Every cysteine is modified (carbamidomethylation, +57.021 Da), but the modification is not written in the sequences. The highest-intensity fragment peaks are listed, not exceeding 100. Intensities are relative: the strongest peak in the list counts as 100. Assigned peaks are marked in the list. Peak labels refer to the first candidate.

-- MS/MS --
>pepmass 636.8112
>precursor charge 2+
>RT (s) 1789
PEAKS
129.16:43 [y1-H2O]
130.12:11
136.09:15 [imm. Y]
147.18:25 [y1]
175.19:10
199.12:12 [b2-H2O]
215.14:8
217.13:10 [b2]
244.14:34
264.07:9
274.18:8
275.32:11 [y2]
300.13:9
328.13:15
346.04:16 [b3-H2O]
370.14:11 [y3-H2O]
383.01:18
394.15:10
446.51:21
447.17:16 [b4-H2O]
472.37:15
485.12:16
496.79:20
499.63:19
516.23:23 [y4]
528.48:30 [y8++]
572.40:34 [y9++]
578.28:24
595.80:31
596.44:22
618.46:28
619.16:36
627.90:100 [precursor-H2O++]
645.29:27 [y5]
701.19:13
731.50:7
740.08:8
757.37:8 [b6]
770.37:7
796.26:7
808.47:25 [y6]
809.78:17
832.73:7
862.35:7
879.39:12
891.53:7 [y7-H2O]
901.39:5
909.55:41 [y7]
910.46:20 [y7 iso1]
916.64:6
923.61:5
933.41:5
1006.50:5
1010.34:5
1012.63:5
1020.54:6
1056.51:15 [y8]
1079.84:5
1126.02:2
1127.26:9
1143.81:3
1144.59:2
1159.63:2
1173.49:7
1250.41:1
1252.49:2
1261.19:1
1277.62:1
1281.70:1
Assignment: ESM(ox)TYEQLKK
Confidence: 99%
Could also be: none
Molecular formula: C54H89N13O20S | Backbone bonds with an ion: 8 of 9 | Neutral mass: 1271.608 Da | Peptide ends: one end was not made by the enzyme

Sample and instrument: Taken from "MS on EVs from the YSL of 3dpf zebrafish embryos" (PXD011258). Organism: Danio rerio. Experimental condition: material: extracellular vesicles. The peptides come from proteins digested with trypsin. These are HCD spectra acquired on LTQ Orbitrap. Fragment masses are of low resolution, good to about 0.5 m/z.